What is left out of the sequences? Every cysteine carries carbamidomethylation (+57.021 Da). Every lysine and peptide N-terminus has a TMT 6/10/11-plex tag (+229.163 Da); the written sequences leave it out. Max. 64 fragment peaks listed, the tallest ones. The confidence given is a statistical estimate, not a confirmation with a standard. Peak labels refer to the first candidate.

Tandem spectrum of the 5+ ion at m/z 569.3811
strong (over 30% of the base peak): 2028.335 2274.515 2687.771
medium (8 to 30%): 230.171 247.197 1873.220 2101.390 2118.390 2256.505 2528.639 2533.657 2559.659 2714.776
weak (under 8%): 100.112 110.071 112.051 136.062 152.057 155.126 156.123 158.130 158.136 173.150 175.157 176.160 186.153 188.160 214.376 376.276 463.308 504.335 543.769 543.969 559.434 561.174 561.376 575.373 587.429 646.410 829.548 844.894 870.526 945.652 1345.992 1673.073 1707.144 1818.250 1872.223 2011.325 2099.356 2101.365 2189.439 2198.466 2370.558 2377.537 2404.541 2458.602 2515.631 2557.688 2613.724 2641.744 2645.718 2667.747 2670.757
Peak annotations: H immonium at 110.07; whole tag at 230.17; y1 at 376.28; b4-NH3++ at 463.31; a1 at 559.43; b1 at 587.43; b3 at 829.55; b12-NH3 at 2101.37; b12 at 2118.39; y15 at 2256.51
Possible peptides:
1. KIEIWKLPPVLLVHLK | good
Modified residues: only the fixed ones; Formula: C128[13C]16H240N26[15N]4O27; Monoisotopic mass: 2841.8747 Da; Cleavages seen: 4 of 15; Measured neutral mass: 2841.869 Da; Residues whose order the peaks leave open: I2-E3, I4-L12, V13-L15

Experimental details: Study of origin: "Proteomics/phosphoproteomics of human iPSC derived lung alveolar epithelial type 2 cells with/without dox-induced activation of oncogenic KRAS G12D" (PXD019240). In terms of species, the sample is from Homo sapiens. Sample details: strain: iPSC line with NKX2-1 GFP and SFTPC tdTomato reporters; material: iPSC-derived alveolar epithelial type 2 cells; genotype: doxycycline-inducible KRAS G12D in AAVS1; extract: phosphopeptide enrichment; tmt mix: doxycycline vs vehicle. For digestion, trypsin was used. The instrument in this experiment was Q Exactive HF-X. Fragment m/z values are singly charged equivalents where a charge could be assigned, and as recorded otherwise.